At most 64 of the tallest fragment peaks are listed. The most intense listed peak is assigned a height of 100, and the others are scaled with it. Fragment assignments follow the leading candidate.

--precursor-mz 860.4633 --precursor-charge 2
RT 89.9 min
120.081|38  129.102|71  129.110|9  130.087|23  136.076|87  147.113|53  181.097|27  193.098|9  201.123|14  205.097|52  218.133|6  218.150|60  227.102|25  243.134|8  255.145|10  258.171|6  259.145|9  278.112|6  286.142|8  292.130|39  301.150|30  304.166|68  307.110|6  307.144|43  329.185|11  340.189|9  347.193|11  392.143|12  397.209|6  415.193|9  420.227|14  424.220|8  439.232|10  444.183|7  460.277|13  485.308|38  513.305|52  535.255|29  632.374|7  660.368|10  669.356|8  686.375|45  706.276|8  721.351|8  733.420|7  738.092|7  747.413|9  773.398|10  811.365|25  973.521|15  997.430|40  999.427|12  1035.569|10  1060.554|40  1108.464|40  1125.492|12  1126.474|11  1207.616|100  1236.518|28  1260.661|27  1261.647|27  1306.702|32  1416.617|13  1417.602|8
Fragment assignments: y1 +K 147.113; y2 +A 218.150; y3 +E 347.193; y4 +L 460.277; y6 +PE 686.375; y7 +S 773.398; y9 +IS 973.521; y10 +S 1060.554; y11 +F 1207.616; y12 +V 1306.702; b3 +KGD 301.150; b5 +LV 513.305; b6 +F 660.368; b7 +S 747.413; b12 1260.661; y1-H2O 129.102; y1-NH3 130.087; y2-NH3 201.123; y3-H2O 329.185; y6-NH3 669.356; b4-NH3 397.209; a5 485.308; a6 632.374; internal PE 227.102; internal EL 243.134; internal GDL 286.142; internal PEL 340.189; imm F 120.081
Putative peptide: KGDLVFSISSPELEAK
Confidence in the match: almost certain
Monoisotopic mass: 1718.9091 Da | Precursor mass error: +1.7 ppm | Bond coverage: 11 of 15 | Source protein: 36 kDa antigen (HP_1488, P94851) | Precursor neutral mass: 1718.912 Da | Residues the ladder does not order: K1-D3, I8-S9, P11-E12
Likely also present: FGVYQQGEFEDLC[Carbamidomethyl]K/2 at m/z 860.39, with b2 205.097; b3 304.166; y2 307.144; y3 420.227; y4 535.255; y6 811.365; y8 997.430; y9 1125.492; y11 1416.617

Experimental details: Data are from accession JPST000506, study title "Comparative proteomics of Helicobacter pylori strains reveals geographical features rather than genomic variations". Conditions of this sample: organism: Helicobacter pylori. enzyme=trypsin.